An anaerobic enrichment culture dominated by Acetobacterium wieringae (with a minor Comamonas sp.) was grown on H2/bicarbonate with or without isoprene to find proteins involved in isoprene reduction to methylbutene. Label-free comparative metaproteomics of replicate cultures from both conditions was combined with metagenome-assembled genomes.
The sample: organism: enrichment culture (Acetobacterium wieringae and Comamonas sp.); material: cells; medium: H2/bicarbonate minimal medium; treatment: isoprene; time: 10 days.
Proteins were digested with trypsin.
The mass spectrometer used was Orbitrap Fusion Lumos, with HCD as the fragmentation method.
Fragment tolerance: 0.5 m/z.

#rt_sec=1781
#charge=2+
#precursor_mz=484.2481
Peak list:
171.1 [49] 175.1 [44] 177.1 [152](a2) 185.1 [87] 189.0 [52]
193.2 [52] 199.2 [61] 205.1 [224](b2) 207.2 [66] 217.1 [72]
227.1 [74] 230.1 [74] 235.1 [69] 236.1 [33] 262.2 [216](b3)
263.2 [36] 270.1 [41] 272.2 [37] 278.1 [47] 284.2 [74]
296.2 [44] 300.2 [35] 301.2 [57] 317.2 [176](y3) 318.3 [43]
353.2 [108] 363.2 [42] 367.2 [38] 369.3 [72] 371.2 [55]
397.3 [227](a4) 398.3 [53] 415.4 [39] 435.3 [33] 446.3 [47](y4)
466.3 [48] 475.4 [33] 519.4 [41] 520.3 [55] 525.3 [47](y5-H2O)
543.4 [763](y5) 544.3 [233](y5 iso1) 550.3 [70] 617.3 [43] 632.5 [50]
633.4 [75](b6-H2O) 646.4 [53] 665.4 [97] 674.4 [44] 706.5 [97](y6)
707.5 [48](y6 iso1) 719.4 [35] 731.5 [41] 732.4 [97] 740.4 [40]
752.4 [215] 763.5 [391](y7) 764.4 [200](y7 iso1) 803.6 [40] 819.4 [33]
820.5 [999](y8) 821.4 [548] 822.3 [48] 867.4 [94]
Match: FGGYPEGLK [0.99]
Calculated monoisotopic mass: 966.4811 Da | Cleavages seen: 6 of 8 | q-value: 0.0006 | Observed mass: 966.482 Da | Stretches of unproven order: G7-K9